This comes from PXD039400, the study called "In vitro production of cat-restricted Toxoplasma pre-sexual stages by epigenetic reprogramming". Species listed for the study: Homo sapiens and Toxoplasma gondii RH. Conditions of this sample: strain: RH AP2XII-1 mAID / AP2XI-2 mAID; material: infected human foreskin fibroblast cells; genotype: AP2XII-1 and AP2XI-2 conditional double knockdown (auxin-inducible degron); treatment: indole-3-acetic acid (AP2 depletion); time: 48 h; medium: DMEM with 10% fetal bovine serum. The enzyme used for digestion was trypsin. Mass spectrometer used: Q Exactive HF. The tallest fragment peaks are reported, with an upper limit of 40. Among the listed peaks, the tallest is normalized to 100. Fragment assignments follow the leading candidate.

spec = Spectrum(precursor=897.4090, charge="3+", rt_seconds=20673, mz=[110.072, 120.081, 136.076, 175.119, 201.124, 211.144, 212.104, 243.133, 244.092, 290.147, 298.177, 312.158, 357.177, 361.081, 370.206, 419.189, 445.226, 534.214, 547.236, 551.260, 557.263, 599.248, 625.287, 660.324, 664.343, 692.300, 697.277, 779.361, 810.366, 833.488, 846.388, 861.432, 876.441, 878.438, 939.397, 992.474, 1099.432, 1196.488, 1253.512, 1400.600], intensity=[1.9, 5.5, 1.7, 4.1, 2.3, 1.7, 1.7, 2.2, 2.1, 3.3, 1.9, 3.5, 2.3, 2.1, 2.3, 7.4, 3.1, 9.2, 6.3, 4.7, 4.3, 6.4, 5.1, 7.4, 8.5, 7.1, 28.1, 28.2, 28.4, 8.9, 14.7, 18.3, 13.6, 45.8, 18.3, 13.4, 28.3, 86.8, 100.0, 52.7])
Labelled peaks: y1 175.119 | y2 290.147 | y3 419.189 | y4 534.214 | y5 697.277 | y6 810.366 | y7 939.397 | y8 1099.432 | y9 1196.488 | y10 1253.512 | y11 1400.600 | b5 547.236 | b6 660.324 | b8 846.388 | LS internal 201.124 | PL internal 211.144 | LE internal 243.133 | PLS internal 298.177 | imm(F) 120.081 | imm(Y) 136.076
Leading candidate: AALC[+57.0215]MLEGPLSFFGPC[+57.0215]ELYDEDR (very high)
Molecular formula: C118H176N28O38S3
Theoretical neutral mass: 2689.1862 Da
Mass error: +7.0 ppm
Share of listed intensity explained: 69%
Protein match: Putative transmembrane protein (BN1205_053110, V4ZCD6)
Protein positions: 331-353
Organism: Toxoplasma gondii
Precursor neutral mass: 2689.205 Da
Stretches of unproven order: A1-M5, E7-G8, P9-F12